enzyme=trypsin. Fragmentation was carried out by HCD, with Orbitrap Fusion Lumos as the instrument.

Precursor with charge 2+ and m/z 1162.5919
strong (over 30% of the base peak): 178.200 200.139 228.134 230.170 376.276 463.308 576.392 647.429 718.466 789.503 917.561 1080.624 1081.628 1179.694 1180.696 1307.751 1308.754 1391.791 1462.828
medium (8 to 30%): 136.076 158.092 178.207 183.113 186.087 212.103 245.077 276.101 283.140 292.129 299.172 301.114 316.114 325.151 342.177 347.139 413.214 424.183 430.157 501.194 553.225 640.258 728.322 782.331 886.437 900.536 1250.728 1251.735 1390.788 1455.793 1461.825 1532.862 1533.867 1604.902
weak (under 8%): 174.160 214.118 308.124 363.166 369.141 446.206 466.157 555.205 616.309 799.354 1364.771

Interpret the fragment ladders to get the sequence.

Neutral precursor mass: 2323.169 Da, from m/z 1162.5919 at charge 2+.

For the y series, read from the C-terminus and start from water plus a proton (19.018):
y1 376.276: +357.258 = K(+229.16)
y2 463.308: +87.032 = S
y3 576.392: +113.084 = L/I
y4 647.429: +71.037 = A
y5 718.466: +71.037 = A
y6 789.503: +71.037 = A
y7 917.561: +128.058 = Q
y8 1080.624: +163.063 = Y
y9 1179.694: +99.070 = V
y10 1250.728: +71.034 = A
y11 1307.751: +57.023 = G
Delta (MH+ - last y): 1016.43 = an unresolved gap

b series, N-terminal end first, starting from the mass of a proton (1.007):
b2 228.134: +227.127 = a gap (could be A + R, or L/I + N, or Q + V, in either order)
b3 342.177: +114.043 = N
b4 413.214: +71.037 = A
b? 728.322: +315.108 = a gap (could be E + W, in either order)
b? 799.354: +71.032 = A

b 799.354 plus y 1307.751 differs from the neutral mass plus two protons by 218.08 = a gap (could be A + M(+15.99), or M + S, in either order)

Putting the steps together: (227.127 Da)NA(315.108 Da)A(218.08 Da)GAVYQAAALSK[TMT6plex]. This is not a full sequence. Each L may be isoleucine.

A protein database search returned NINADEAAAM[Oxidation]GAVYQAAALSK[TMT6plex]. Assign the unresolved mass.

The gap of 227.127 is NI, calculated 227.127.
The gap of 315.108 is DEA, calculated 315.107.
The gap of 218.08 is AM[Oxidation], calculated 218.073.
Whole peptide: calculated 2323.168 Da, measured 2323.169.

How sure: 0.99
Identified fragments: 376.276 (y1), 463.308 (y2), 576.392 (y3), 647.429 (y4), 718.466 (y5), 789.503 (y6), 917.561 (y7), 1080.624 (y8), 1179.694 (y9), 1250.728 (y10), 1307.751 (y11), 228.134 (b2), 342.177 (b3), 413.214 (b4), 728.322 (b7), 799.354 (b8), 900.536 (y7-NH3), 1390.788 (y12-CH4SO), 1461.825 (y13-CH4SO), 1532.862 (y14-CH4SO), 325.151 (b3-NH3), 640.258 (b6-NH3), 782.331 (b8-NH3), 200.139 (a2), 158.092 (int NA-CO), 186.087 (int NA), 214.118 (int AAA), 245.077 (int DE), 276.101 (int AM[Oxidation]G), 292.129 (int YQ), 299.172 (int INA), 301.114 (int NAD), 316.114 (int ADE), 347.139 (int AAM[Oxidation]G), 363.166 (int YQA), 430.157 (int NADE), 136.076 (imm. Y), 230.170 (intact tag), 1081.628 (y8 M+1), 1180.696 (y9 M+1), 1251.735 (y10 M+1), 1308.754 (y11 M+1), 1391.791 (y12-CH4SO M+1), 1462.828 (y13-CH4SO M+1), 1533.867 (y14-CH4SO M+1)